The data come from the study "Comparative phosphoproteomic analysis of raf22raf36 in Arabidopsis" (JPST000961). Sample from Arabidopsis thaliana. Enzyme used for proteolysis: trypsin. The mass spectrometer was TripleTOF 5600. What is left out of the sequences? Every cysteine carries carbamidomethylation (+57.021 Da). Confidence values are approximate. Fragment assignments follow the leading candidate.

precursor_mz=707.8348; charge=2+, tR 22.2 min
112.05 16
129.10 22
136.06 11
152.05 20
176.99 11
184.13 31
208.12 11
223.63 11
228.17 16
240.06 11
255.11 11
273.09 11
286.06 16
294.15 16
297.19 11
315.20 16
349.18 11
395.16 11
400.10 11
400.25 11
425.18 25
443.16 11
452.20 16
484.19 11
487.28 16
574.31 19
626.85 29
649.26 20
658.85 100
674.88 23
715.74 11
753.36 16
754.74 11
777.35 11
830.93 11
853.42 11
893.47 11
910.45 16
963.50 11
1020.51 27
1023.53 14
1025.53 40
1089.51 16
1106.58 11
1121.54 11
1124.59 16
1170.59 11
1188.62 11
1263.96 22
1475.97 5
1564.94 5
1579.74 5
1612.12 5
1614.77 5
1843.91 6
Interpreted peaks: y1-18 at 129.10; b2 at 228.17; y2 at 294.15; b3-98 at 297.19; precursor-98(2+) at 658.85; y7 at 753.36; b7 at 777.35; b10-98 at 910.45; y9 at 963.50; y10 at 1020.51; y11-98 at 1089.51; b11 at 1121.54; b12-98 at 1170.59
Likeliest peptide: KVS[Phospho]GPLDSSGLM[Oxidation]K (secure, 98%)
Modifications: phosphorylation on S3 and oxidation on M12
Formula: C56H100N15O23PS
Mass error: -1.7 ppm
Intensity explained: 33%
Protein match: Uncharacterized membrane protein At1g16860 (At1g16860, Q9FZ45)
Precursor neutral mass: 1413.655 Da
Order taken from the database: K1-V2, P5-L6, S8-L11, M12-K13